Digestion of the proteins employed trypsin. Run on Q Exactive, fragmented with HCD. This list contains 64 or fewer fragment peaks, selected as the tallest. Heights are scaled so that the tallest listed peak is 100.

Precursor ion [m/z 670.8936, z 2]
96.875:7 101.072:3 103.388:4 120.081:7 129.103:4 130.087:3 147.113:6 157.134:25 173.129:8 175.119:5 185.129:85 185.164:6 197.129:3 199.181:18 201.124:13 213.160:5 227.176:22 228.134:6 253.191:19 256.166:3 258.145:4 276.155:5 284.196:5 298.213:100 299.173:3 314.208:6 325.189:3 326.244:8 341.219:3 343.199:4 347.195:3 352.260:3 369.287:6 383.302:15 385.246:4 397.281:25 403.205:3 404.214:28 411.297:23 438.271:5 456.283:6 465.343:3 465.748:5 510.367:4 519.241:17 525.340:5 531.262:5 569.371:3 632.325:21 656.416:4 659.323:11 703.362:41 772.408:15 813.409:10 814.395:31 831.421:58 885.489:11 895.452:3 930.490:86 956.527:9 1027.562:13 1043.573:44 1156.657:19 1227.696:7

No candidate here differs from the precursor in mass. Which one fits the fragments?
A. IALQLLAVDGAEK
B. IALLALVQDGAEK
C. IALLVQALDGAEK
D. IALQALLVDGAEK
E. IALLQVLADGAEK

C. b and y ions matched to peaks: 10 for A, 13 for B, 17 for C, 10 for D and 14 for E.

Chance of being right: 0.99
Peak assignments:
m/z 147.113: y1
m/z 276.155: y2
m/z 347.195: y3
m/z 404.214: y4
m/z 519.241: y5
m/z 632.325: y6
m/z 703.362: y7
m/z 831.421: y8
m/z 930.490: y9
m/z 465.748: y9++
m/z 1043.573: y10
m/z 1156.657: y11
m/z 1227.696: y12
m/z 185.129: b2
m/z 298.213: b3
m/z 411.297: b4
m/z 510.367: b5
m/z 129.103: y1-H2O
m/z 130.087: y1-NH3
m/z 258.145: y2-H2O
m/z 813.409: y8-H2O
m/z 814.395: y8-NH3
m/z 157.134: a2
m/z 383.302: a4
m/z 185.164: internal-LV-CO
m/z 199.181: internal-LL-CO
m/z 213.160: internal-LV
m/z 227.176: internal-LL
m/z 228.134: internal-VQ
m/z 299.173: internal-VQA
m/z 326.244: internal-LLV
m/z 341.219: internal-LVQ
m/z 397.281: internal-ALLV
m/z 101.072: Imm-Q